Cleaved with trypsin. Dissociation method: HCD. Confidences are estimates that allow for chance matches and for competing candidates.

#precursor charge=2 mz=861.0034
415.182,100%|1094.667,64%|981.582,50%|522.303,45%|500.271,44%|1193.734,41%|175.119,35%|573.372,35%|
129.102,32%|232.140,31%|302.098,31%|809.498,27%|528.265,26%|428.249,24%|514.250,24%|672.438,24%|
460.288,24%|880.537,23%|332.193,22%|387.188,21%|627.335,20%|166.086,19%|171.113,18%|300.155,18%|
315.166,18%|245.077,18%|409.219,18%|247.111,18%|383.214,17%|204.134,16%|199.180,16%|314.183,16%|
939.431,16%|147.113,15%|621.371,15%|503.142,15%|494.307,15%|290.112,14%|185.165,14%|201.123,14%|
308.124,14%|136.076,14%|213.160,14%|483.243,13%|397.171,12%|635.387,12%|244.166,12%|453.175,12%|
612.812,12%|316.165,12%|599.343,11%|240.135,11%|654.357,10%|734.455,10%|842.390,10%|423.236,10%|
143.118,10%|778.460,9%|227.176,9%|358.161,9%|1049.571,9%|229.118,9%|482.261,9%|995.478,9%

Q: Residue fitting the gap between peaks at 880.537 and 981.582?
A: The interval measures 101.045 and matches threonine (T), residue mass 101.048.

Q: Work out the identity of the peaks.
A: 147.11: y1; 204.13: y2; 332.19: y3; 460.29: y4; 573.37: y5; 672.44: y6; 809.50: y7; 880.54: y8; 981.58: y9; 1094.67: y10; 1193.73: y11; 171.11: b2; 300.16: b3; 415.18: b4; 528.27: b5; 627.34: b6; 1049.57: b10; 129.10: y1-H2O; 314.18: y3-H2O; 315.17: y3-NH3; 397.17: b4-H2O; 143.12: a2; 387.19: a4; 500.27: a5; 599.34: a6; 185.17: internal-IV-CO; 201.12: internal-DI-CO; 213.16: internal-IV; 229.12: internal-DI; 245.08: internal-ED; 302.10: internal-GED; 358.16: internal-EDI; 409.22: internal-TAHV; 423.24: internal-ITAH

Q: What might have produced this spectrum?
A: LGEDIVITAHVLKQGK (high)

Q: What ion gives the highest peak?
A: At m/z 415.182 the ion is b4, which denotes the first 4 residues (LGED), charge 1+.